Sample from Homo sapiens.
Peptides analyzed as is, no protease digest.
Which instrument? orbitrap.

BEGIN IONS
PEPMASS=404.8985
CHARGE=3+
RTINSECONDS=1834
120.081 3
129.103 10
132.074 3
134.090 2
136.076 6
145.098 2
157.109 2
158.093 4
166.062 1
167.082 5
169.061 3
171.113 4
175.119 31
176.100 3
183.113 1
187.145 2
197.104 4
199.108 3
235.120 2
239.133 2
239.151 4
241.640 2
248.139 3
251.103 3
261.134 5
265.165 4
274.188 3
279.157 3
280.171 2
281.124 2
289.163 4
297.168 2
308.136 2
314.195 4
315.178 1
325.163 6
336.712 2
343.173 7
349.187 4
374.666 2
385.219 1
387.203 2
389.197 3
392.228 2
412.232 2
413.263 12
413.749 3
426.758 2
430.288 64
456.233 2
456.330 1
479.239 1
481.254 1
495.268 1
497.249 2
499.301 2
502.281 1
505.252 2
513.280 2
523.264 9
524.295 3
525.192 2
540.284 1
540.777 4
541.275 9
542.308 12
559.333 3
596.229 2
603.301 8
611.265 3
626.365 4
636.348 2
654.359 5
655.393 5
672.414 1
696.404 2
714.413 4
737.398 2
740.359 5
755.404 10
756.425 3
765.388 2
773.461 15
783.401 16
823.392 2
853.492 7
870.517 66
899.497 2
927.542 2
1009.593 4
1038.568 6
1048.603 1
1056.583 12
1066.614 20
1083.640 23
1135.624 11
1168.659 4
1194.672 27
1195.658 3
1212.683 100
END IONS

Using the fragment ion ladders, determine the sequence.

The precursor, m/z 404.8985 with charge state 3+, has neutral mass 1211.674 Da.

y ladder (C-terminus first), start = water + proton (19.018):
y1 175.119: +156.101 = R
y3 430.288: +255.169 = maybe R + V; order not shown
y4 559.333: +129.045 = E
y5 672.414: +113.081 = L/I
y6 773.461: +101.047 = T
y7 870.517: +97.056 = P
y9 1083.640: +213.123 = maybe G + R, or N + V; order not shown
Delta (MH+ - last y): 129.04 = E

b ladder, read from the N-terminal end, beginning with a proton (1.007):
b ion 343.173: +342.166 = maybe R + W; order not shown
b ion 541.275: +198.102 = maybe P + T; order not shown
b ion 654.359: +113.084 = L/I
b ion 783.401: +129.042 = E
b ion 1038.568: +255.167 = maybe R + V; order not shown
Last b ion to MH+ minus water: 156.10 = R

These steps get as far as E<gap 213.123>PTLE<gap 255.167>R, leaving the gaps open. L is written for L/I.

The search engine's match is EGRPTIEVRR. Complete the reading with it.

The gap of 213.123 is GR, calculated 213.123.
The gap of 255.167 is VR, calculated 255.170.
The peptide's calculated mass is 1211.673 Da.

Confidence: 0.99
Fragment assignments: 157.11: y(1)-H2O, 158.09: y(1)-NH3, 169.06: b(2)-H2O, 171.11: int(PT-CO), 175.12: y(1), 199.11: int(PT), 280.17: y(4)^2+, 314.20: y(2)-NH3, 315.18: a(3), 325.16: b(3)-H2O, 336.71: y(5)^2+, 343.17: b(3), 385.22: int(EVR), 412.23: int(GRPT), 413.26: y(3)-NH3, 426.76: y(7)-H2O^2+, 430.29: y(3), 513.28: a(5), 523.26: b(5)-H2O, 541.28: b(5), 542.31: y(4)-NH3, 559.33: y(4), 626.37: a(6), 636.35: b(6)-H2O, 654.36: b(6), 655.39: y(5)-NH3, 672.41: y(5), 696.40: int(PTIEVR), 755.40: a(7), 765.39: b(7)-H2O, 773.46: y(6), 783.40: b(7), 853.49: y(7)-NH3, 870.52: y(7), 1009.59: y(8)-NH3, 1038.57: b(9), 1066.61: y(9)-NH3, 1083.64: y(9), 1212.68: prec